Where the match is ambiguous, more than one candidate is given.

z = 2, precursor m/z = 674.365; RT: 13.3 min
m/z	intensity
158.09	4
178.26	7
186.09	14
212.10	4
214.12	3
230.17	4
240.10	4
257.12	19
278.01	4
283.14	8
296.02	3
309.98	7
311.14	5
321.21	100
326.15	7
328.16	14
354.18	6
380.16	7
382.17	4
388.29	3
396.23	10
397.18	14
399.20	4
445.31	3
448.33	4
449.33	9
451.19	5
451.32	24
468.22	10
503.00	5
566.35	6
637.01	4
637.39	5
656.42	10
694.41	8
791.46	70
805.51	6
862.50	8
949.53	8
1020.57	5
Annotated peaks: 791.46 y5, 451.32 y1, 257.12 b3, 328.16 b4, 186.09 b2, 468.22 b6-H2O, 694.41 y4, 862.50 y6, 949.53 y7, 566.35 y2, 311.14 b4-NH3, 637.39 y3, 1020.57 y8, 382.17 b5-NH3, 158.09 a2, 240.10 b3-NH3, 399.20 b5, 214.12 internal-AAA
Peptide: NAAAASAPGADK(tmtpro)
Match confidence: 99%
Formula: C50[13C]7H95N15[15N]2O20 | Monoisotopic mass: 1346.7115 Da | Intensity explained: 48% | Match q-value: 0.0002 | From protein: Large ribosomal subunit protein mL53 (Mrpl53, Q9D1H8) | Precursor neutral mass: 1346.715 Da | Order taken from the database: N1-A2

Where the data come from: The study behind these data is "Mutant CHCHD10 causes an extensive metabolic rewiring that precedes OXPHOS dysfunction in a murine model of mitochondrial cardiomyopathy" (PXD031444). The sample is from Mus musculus. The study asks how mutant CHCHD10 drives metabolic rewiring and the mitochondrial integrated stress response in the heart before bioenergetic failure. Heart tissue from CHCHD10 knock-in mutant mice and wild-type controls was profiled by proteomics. Experimental condition: material: heart. The protease here was trypsin. For these measurements the instrument was Orbitrap Fusion Lumos and fragmentation was done by HCD.